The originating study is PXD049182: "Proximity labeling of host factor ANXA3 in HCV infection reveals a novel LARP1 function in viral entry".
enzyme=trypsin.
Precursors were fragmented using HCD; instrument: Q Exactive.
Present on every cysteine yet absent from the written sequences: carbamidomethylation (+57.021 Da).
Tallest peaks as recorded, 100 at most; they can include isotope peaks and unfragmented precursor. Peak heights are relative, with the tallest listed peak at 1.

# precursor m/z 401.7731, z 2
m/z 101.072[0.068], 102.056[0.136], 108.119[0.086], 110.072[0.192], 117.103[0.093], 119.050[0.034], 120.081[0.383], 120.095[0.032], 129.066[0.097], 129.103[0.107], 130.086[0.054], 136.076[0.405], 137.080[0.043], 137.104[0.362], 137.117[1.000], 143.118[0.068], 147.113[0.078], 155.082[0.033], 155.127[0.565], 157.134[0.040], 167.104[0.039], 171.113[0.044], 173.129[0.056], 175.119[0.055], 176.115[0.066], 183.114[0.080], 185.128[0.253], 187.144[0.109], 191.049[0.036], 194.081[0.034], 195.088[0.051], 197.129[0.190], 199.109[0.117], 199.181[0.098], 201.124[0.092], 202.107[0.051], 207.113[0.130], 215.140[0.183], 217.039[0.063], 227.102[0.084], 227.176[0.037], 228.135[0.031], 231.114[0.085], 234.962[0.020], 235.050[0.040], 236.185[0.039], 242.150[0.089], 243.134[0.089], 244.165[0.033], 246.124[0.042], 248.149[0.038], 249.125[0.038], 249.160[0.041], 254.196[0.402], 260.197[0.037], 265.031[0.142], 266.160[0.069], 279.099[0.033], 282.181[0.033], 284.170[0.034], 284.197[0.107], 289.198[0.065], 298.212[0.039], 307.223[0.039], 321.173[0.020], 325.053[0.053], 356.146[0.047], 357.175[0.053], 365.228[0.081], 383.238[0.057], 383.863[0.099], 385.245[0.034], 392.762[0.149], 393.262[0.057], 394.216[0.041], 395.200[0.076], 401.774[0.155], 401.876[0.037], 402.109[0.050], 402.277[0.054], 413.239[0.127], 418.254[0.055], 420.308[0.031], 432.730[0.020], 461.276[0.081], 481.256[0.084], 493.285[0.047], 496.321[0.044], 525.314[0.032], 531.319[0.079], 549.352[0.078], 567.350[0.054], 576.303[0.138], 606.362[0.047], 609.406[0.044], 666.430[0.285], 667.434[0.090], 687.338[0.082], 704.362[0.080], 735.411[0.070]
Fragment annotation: y1-H2O at 137.12, y1 at 155.13, y2 at 254.20, y6 at 666.43, p++ at 401.77, p-H2O++ at 392.76, imm E at 102.06, y6 iso1 at 667.43, y3-H2O at 365.23, b5 at 549.35, p-H2O++ iso1 at 393.26, y3 at 383.24, p++ iso1 at 402.28, y4 at 496.32, y5 at 609.41, y2-H2O at 236.19, b3 at 307.22, b4 at 420.31
What it could be:
1. K[Label:13C(6)15N(2)]GLIEVK[Label:13C(6)15N(2)] - 99%
Modified residues: a heavy SILAC label on K1 and a heavy SILAC label on K7 | Monoisotopic mass: 801.5295 Da | Intensity explained: 33% | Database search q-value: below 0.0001 | Protein: Acetyl-CoA acetyltransferase, cytosolic (ACAT2, Q9BWD1) | Location: 211-217 | Precursor neutral mass: 801.532 Da | Residues the ladder does not order: none